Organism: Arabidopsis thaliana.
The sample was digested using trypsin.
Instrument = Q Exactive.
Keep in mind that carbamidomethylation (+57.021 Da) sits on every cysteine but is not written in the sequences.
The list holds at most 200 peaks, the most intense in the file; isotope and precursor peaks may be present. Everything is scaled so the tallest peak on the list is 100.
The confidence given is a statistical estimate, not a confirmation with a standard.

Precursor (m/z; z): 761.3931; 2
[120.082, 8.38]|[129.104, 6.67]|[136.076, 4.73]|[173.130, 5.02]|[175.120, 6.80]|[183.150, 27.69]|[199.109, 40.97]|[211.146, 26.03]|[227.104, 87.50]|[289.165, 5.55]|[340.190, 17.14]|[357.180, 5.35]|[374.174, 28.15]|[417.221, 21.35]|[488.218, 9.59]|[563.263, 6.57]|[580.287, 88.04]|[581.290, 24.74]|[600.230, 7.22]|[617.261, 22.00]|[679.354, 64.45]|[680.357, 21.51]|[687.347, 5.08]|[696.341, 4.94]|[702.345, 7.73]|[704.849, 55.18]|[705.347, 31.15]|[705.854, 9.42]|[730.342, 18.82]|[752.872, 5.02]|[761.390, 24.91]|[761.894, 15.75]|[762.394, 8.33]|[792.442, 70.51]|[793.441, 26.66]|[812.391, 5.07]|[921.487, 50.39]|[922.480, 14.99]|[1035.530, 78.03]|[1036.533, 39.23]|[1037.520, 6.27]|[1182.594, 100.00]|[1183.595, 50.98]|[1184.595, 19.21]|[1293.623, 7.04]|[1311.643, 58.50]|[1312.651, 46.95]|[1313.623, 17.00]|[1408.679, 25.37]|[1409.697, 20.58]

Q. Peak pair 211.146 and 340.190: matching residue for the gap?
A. The residue mass of glutamate (E) is 129.043, which matches the gap of 129.044.

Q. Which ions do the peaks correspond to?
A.
| m/z | ion |
|---|---|
| 175.12 | y1 |
| 289.17 | y2 |
| 417.22 | y3 |
| 580.29 | y4 |
| 679.35 | y5 |
| 792.44 | y6 |
| 921.49 | y7 |
| 1035.53 | y8 |
| 1182.59 | y9 |
| 1311.64 | y10 |
| 1408.68 | y11 |
| 704.85 | y11^2 |
| 211.15 | b2 |
| 340.19 | b3 |
| 730.34 | b6 |
| 563.26 | y4-17 |
| 1293.62 | y10-18 |
| 696.34 | y11-17^2 |
| 183.15 | a2 |
| 702.35 | a6 |
| 752.87 | parent-17^2 |
| 761.39 | parent^2 |
| 199.11 | internal PE-28 |
| 227.10 | internal PE |
| 357.18 | internal NEL |
| 374.17 | internal PEF |
| 488.22 | internal PEFN |
| 617.26 | internal PEFNE |
| 120.08 | immonium F |
| 136.08 | immonium Y |
| 581.29 | y4+i |
| 680.36 | y5+i |
| 705.35 | y11^2+i |
| 705.85 | y11^2+2i |
| 761.89 | parent^2+i |
| 762.39 | parent^2+2i |
| 793.44 | y6+i |
| 1036.53 | y8+i |
| 1183.60 | y9+i |
| 1184.60 | y9+2i |
| 1312.65 | y10+i |

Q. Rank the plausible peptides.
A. IPEFNELVYQNR
Probability: 0.99

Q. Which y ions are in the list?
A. y1, y2, y3, y4, y5, y6, y7, y8, y9, y10 and y11.